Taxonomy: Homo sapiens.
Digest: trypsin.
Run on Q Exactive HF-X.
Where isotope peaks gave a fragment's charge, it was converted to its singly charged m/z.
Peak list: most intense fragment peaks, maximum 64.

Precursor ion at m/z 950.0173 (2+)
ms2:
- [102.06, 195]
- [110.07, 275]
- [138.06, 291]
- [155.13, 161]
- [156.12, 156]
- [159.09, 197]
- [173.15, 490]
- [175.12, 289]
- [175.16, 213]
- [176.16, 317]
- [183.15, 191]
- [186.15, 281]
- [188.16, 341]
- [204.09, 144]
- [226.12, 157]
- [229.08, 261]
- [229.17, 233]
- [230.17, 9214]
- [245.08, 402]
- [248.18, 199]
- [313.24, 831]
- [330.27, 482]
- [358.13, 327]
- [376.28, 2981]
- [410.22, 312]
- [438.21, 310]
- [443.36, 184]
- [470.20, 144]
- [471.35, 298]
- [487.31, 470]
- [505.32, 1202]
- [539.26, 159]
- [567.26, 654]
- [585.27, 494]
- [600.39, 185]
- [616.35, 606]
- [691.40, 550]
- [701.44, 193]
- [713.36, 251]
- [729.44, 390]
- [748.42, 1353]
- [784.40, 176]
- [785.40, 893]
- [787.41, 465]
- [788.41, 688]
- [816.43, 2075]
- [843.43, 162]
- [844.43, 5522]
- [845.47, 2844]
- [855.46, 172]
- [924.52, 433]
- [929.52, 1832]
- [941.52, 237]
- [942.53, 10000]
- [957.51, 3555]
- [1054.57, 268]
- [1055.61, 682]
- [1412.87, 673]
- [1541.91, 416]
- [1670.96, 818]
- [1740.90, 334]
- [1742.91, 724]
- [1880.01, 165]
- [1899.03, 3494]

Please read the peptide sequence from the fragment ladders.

Precursor m/z 950.0173, charge 2+, neutral mass 1898.020 Da.

The y-ion series, read from the C-terminus, with a start of 19.018 (water plus a proton):
y1 376.28: +357.26 = K(+229.16)
y2 505.32: +129.04 = E
y3 691.40: +186.08 = W
y4 748.42: +57.02 = G
y5 845.47: +97.05 = P
y6 942.53: +97.06 = P
y7 1055.61: +113.08 = L/I
y8 1412.87: +357.26 = K(+229.16)
y9 1541.91: +129.04 = E
y10 1670.96: +129.05 = E
Interval from the last y ion to the full peptide (MH+): 228.07 = a mass that would fit N + N

The b-ion series, read from the N-terminus, with a start of 1.007 (one proton):
b2 229.08: +228.07 = a mass that would fit N + N
b3 358.13: +129.05 = E
b5 844.43: +486.30 = perhaps E + K(+229.16) (order unknown)
b6 957.51: +113.08 = L/I
b7 1054.57: +97.06 = P

Result: (228.07 Da)EEK(+229.16)LPPGWEK(+229.16), incomplete where a mass is shown. L is written for L/I.

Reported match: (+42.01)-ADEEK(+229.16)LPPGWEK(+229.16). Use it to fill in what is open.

(+42.01)-AD weighs 228.075, for the gap of 228.07.
Total: 1898.019 Da calculated, 1898.020 Da from the precursor.

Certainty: 0.99
Peak annotations:
102.06	Imm-E
159.09	Imm-W
229.08	b2
230.17	tag ion
245.08	internal DE
358.13	b3
376.28	y1
438.21	internal PPGW
443.36	internal K(+229.16)L-CO
470.20	internal PGWE
471.35	internal K(+229.16)L
487.31	y2-H2O
505.32	y2
567.26	internal PPGWE
600.39	internal EK(+229.16)L
616.35	internal EEK(+229.16)
691.40	y3
729.44	internal EEK(+229.16)L
748.42	y4
816.43	a5
844.43	b5
845.47	y5
924.52	y6-H2O
929.52	a6
942.53	y6
957.51	b6
1054.57	b7
1055.61	y7
1412.87	y8
1541.91	y9
1670.96	y10
1899.03	parent